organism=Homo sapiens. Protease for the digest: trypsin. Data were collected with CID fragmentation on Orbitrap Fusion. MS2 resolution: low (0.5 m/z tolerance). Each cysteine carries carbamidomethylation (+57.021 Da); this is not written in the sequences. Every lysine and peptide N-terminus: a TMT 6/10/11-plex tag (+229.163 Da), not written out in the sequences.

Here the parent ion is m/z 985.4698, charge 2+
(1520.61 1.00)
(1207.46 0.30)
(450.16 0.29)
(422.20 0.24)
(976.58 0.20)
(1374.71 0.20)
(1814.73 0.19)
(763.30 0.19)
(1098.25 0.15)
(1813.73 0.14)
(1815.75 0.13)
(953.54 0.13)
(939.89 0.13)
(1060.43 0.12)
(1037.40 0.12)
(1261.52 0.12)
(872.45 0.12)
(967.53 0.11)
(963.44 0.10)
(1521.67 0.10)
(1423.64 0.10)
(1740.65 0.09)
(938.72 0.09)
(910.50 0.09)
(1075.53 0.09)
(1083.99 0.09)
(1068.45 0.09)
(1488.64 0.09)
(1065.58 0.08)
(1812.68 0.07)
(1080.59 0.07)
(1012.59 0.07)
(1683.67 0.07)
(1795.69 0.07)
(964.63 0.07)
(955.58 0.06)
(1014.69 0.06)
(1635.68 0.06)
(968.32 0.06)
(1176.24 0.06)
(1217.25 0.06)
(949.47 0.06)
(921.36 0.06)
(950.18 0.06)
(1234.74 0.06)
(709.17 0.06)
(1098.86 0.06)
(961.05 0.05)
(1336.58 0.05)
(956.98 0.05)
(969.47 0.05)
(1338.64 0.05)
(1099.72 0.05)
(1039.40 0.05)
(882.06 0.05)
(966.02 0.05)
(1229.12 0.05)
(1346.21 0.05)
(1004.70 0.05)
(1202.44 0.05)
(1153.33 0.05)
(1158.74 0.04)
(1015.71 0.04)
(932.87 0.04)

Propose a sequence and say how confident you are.
GYPSEFSTYLNFCR
Confidence: very high
Runners-up: none

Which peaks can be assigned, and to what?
{"709.17": "y(5)", "872.45": "y(6)", "1060.43": "y(8)", "1207.46": "y(9)", "1336.58": "y(10)", "1423.64": "y(11)", "1520.61": "y(12)", "1683.67": "y(13)", "450.16": "b(2)", "763.30": "b(5)", "910.50": "b(6)", "1261.52": "b(9)", "1374.71": "b(10)", "1488.64": "b(11)", "1635.68": "b(12)", "1795.69": "b(13)", "1080.59": "b(8)-H2O", "422.20": "a(2)", "976.58": "p-H2O++", "1521.67": "y(12) isotope"}